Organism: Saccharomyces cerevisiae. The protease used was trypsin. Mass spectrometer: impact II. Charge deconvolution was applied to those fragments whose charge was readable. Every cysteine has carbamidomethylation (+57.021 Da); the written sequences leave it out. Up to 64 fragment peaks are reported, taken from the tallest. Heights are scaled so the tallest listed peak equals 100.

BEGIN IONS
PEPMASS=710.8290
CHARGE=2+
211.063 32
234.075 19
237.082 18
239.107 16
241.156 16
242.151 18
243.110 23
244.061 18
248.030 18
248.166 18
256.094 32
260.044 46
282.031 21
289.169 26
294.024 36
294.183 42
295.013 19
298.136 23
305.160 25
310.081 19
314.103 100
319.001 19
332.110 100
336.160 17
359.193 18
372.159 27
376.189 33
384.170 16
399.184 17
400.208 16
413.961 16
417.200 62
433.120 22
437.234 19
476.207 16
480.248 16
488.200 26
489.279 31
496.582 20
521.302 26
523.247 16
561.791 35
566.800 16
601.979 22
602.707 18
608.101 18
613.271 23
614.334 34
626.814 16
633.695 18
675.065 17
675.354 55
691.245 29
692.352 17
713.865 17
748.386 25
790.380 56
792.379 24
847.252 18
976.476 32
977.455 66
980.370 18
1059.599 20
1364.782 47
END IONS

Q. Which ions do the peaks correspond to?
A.
b3	332.11
b3-H2O	314.10
y6	790.38
y5	675.35
y3	376.19
y7	976.48
y4	489.28
b5-H2O	613.27

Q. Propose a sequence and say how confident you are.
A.
#1 ESDIWDWISNR	0.99

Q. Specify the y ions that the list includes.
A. y3, y4, y5, y6 and y7.

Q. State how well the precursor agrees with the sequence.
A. Error in ppm: +1.1 (calculated m/z 710.8282).

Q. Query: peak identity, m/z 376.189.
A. The m/z 376.189 peak is y3, meaning the last 3 residues (SNR), charge 1+.